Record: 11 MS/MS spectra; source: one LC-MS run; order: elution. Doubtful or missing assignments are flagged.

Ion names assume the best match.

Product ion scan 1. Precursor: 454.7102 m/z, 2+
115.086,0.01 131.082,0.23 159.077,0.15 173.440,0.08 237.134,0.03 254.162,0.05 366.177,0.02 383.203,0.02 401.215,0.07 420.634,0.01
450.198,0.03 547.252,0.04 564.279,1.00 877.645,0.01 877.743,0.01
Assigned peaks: no ion series assigned
Leading candidate: not identified

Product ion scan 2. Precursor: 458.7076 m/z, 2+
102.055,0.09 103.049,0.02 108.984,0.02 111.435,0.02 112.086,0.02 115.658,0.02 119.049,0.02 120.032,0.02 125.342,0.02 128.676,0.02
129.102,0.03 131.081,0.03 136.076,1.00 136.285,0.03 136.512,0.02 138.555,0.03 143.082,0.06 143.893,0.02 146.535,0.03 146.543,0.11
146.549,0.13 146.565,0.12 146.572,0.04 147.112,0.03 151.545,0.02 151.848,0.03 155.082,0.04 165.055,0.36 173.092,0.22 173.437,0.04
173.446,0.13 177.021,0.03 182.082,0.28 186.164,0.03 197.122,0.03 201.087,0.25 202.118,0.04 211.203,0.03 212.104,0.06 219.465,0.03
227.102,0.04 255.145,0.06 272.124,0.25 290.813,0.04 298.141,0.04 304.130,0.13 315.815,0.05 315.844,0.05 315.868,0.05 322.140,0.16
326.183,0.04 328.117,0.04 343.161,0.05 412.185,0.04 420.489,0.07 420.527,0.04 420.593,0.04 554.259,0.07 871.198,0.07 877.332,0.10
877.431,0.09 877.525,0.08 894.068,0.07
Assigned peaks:
y1 182.082
b2 201.087
b3 272.124
b4 343.161
b7-H2O 554.259
a2 173.092
internal-AA 143.082
internal-SAY-H2O 304.130
internal-SAY 322.140
E immonium 102.055
Y immonium 136.076
Leading candidate: AEAAASAYY
Chance of being right: 0.65

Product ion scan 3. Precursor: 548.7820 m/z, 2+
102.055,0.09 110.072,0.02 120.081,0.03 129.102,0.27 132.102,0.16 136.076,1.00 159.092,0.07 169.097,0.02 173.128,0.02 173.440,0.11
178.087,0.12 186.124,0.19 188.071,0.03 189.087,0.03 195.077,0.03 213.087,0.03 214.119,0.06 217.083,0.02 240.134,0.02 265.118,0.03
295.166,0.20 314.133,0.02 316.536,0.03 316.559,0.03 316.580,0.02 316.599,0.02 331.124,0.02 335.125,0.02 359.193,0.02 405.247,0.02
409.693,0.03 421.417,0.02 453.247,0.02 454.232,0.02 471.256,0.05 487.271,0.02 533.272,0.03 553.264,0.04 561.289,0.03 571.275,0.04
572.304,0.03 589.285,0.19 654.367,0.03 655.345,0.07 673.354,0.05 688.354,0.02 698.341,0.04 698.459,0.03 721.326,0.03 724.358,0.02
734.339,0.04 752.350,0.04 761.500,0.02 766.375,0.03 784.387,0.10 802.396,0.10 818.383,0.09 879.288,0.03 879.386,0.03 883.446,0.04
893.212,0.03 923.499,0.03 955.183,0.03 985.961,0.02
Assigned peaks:
y1 132.102
y2 295.166
y7 883.446
b2 214.119
b4 471.256
b5 572.304
b6 673.354
b7 802.396
b4-H2O 453.247
b4-NH3 454.232
b6-H2O 655.345
b7-H2O 784.387
a2 186.124
internal-KET 359.193
E immonium 102.055
Y immonium 136.076
Leading candidate: NVKETTEYL
Chance of being right: 0.98
Error: +4.2 ppm
Matched intensity: 53%
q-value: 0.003
From protein: Utrophin (UTRN, P46939)
Location: 2412-2420
Order not fixed by the main ion series: N1-V2, K3-E4

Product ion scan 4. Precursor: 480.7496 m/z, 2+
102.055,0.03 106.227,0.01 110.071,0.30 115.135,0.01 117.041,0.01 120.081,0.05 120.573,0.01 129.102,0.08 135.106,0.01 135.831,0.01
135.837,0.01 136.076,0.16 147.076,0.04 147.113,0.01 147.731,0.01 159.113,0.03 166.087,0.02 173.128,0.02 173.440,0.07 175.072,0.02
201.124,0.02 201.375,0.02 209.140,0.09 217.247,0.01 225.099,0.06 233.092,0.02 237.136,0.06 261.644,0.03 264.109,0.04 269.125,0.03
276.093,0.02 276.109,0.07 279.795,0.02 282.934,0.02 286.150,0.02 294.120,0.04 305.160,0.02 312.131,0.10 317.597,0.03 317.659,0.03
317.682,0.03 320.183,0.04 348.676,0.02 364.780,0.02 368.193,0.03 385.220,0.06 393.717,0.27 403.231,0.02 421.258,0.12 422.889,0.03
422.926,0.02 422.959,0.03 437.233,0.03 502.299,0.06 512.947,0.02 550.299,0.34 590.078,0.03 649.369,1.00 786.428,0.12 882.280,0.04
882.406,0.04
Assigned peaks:
y1 166.087
y3 421.258
y4 550.299
y5 649.369
y6 786.428
y6 2+ 393.717
y7 2+ 437.233
b2 175.072
b3 312.131
b6 2+ 348.676
b3-H2O 294.120
a2 147.076
internal-HV-CO 209.140
internal-SH 225.099
internal-HV 237.136
internal-ER 286.150
internal-VER 385.220
E immonium 102.055
H immonium 110.071
F immonium 120.081
Leading candidate: SSHVERVF
Chance of being right: 0.98
Error: +2.3 ppm
Matched intensity: 69%
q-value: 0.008
From protein: AFG2-interacting ribosome maturation factor (AIRIM, Q9NX04)
Location: 103-110
Order not fixed by the main ion series: none

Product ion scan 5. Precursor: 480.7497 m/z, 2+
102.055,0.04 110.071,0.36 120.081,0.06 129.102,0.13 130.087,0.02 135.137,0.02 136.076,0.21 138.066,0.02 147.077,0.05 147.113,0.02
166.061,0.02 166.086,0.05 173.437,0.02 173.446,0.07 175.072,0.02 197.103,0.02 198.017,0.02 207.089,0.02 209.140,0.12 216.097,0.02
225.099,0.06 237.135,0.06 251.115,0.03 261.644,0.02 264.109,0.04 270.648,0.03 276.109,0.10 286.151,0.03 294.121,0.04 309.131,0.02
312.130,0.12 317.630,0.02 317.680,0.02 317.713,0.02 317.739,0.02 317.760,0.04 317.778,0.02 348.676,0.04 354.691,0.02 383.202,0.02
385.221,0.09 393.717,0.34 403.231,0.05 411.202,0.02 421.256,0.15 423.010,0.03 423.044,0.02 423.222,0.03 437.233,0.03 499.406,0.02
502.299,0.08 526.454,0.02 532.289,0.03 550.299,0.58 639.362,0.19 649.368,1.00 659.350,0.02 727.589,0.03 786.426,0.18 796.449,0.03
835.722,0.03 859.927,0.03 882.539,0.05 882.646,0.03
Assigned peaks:
y1 166.086
y3 421.256
y4 550.299
y5 649.368
y6 786.426
y6 2+ 393.717
y7 2+ 437.233
b2 175.072
b3 312.130
b4 411.202
b6 2+ 348.676
y4-H2O 532.289
b3-H2O 294.121
a2 147.077
a4 383.202
internal-SH-CO 197.103
internal-SH-H2O 207.089
internal-HV-CO 209.140
internal-SH 225.099
internal-HV 237.135
internal-ER 286.151
internal-VER 385.221
E immonium 102.055
H immonium 110.071
F immonium 120.081
Leading candidate: SSHVERVF
Chance of being right: 0.98
Error: +2.5 ppm
Matched intensity: 68%
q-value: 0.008
From protein: AFG2-interacting ribosome maturation factor (AIRIM, Q9NX04)
Location: 103-110
Order not fixed by the main ion series: none

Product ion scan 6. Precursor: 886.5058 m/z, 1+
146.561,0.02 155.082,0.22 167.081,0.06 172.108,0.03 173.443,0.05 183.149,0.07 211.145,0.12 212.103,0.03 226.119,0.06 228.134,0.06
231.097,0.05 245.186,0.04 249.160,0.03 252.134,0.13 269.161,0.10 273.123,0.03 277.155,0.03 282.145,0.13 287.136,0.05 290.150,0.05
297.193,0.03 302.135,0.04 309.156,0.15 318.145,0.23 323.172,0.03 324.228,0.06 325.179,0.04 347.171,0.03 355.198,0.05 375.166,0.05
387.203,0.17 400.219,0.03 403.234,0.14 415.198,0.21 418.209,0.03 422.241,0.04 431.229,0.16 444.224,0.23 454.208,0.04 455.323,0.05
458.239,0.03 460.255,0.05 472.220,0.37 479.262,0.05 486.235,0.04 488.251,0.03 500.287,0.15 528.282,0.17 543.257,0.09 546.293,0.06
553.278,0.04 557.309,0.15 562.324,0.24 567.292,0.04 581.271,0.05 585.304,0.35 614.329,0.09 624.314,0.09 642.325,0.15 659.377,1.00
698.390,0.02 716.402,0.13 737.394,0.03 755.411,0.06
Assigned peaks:
y2 245.186
y5 562.324
y6 659.377
y7 716.402
b3 228.134
b5 422.241
b6 479.262
b7 642.325
b8 755.411
b7-H2O 624.314
b8-H2O 737.394
a7 614.329
internal-GPP 252.134
internal-GPPG 309.156
internal-PGY 318.145
internal-PPGY 415.198
internal-PGYL 431.229
internal-PPGYL 528.282
Leading candidate: AVGPPGYLL
Chance of being right: 0.95
Error: +2.8 ppm
Matched intensity: 46%
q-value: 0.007
From protein: Tectonin beta-propeller repeat-containing protein 2 (TECPR2, O15040)
Location: 1369-1377
Order not fixed by the main ion series: A1-V2

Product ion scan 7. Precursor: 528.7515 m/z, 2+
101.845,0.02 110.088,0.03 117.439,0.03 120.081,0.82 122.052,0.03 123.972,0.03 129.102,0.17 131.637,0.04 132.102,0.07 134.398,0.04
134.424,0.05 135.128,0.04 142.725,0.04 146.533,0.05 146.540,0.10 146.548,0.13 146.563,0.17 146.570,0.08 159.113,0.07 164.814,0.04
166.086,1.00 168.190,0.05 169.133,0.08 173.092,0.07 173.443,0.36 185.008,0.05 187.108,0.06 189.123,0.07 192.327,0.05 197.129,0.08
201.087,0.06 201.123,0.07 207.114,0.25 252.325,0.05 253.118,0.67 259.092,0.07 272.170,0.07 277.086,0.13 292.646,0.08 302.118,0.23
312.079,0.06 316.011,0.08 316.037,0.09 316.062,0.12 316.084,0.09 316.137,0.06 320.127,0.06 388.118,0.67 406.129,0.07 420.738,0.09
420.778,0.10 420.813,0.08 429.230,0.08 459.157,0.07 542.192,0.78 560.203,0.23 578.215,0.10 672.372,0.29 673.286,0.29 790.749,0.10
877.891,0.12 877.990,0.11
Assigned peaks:
y1 166.086
y2 253.118
b2 259.092
b3 406.129
b5 578.215
b3-H2O 388.118
b4-H2O 459.157
b5-H2O 560.203
b6-H2O 673.286
internal-AT 173.092
internal-LS 201.123
internal-EM[+15.9949] 277.086
internal-M[+15.9949]AT-H2O 302.118
internal-M[+15.9949]AT 320.127
F immonium 120.081
Leading candidate: EEM[+15.9949]ATILSF
Chance of being right: 0.95
Error: +3.7 ppm
Matched intensity: 49%
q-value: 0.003
Order not fixed by the main ion series: A4-T5

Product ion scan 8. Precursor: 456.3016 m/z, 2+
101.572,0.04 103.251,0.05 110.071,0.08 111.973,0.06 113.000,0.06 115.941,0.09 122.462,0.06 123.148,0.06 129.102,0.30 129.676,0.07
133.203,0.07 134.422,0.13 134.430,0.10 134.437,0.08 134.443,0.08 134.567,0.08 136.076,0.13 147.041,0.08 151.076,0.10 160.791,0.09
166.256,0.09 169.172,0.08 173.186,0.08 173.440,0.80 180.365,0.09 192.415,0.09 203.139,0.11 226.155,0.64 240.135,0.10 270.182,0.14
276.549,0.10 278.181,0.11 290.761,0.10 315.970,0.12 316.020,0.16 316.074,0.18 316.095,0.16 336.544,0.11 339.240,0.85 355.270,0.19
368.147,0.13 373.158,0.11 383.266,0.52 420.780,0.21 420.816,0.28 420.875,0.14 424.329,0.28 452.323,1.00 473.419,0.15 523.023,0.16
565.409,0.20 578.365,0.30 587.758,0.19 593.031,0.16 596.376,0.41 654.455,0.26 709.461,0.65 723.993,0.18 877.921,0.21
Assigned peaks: no ion series assigned
Leading candidate: no peptide assigned

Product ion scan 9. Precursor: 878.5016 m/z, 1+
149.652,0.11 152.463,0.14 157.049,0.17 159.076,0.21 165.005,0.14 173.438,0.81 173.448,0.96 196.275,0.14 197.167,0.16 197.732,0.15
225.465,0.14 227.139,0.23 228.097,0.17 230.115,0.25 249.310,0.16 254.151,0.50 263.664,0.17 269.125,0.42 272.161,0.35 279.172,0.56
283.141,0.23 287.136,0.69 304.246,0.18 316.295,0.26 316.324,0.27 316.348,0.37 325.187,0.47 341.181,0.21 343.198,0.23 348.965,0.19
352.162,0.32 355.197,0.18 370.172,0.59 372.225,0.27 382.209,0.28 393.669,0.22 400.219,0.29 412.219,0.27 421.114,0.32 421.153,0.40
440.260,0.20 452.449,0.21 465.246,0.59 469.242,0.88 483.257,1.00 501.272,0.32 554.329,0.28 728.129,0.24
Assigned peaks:
y2 279.172
b2 159.076
b3 230.115
b4 287.136
b5 400.219
b6 501.272
b4-H2O 269.125
b5-H2O 382.209
b6-H2O 483.257
a5 372.225
internal-GLT-H2O 254.151
internal-GLT 272.161
internal-AGLT 343.198
Leading candidate: SAAGLTVFL
Chance of being right: 0.95
Error: +3.9 ppm
Matched intensity: 34%
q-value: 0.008
From protein: Protein crumbs homolog 2 (CRB2, Q5IJ48)
Location: 692-700
Order not fixed by the main ion series: S1-A2, F8-L9

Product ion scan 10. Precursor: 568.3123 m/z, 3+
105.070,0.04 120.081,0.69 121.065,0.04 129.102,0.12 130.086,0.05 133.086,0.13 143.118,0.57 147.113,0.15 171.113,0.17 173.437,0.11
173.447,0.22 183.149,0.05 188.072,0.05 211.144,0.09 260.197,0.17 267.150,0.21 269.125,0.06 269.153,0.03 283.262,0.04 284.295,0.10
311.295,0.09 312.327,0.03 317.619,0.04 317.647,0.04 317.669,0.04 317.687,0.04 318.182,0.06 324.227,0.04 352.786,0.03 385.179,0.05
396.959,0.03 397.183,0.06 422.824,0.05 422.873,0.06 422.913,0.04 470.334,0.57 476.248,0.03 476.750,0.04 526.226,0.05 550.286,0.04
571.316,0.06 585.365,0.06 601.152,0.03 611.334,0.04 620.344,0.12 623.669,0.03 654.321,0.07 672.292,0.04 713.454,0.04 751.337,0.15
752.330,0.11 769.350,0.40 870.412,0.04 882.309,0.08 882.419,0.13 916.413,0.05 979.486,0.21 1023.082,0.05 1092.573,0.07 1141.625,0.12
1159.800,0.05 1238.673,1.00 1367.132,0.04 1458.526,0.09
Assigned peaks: no ion series assigned
Leading candidate: no reliable match

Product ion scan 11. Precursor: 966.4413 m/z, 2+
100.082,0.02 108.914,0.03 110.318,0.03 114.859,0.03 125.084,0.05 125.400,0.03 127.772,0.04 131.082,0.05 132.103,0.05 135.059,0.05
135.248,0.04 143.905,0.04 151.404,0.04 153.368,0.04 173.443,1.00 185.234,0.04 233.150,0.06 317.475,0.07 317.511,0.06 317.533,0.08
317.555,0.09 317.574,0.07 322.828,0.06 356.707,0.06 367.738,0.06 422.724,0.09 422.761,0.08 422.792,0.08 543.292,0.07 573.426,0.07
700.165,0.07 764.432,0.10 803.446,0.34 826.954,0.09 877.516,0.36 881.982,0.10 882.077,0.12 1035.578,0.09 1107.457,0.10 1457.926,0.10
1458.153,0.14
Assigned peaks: no ion series assigned
Leading candidate: no confident match

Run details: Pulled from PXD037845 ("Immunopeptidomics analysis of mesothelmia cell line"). This one is from Homo sapiens. Cryomilled cells lysed in IGEPAL buffer; HLA-I complexes captured with W6/32 antibody, eluted with 10% acetic acid, RP-HPLC fractionated into 48 fractions concatenated to 10; nanoLC C18 Orbitrap Fusion DDA, HCD, no enzyme. Measurement was carried out with no protease digestion. Note that the instrument was Orbitrap Fusion.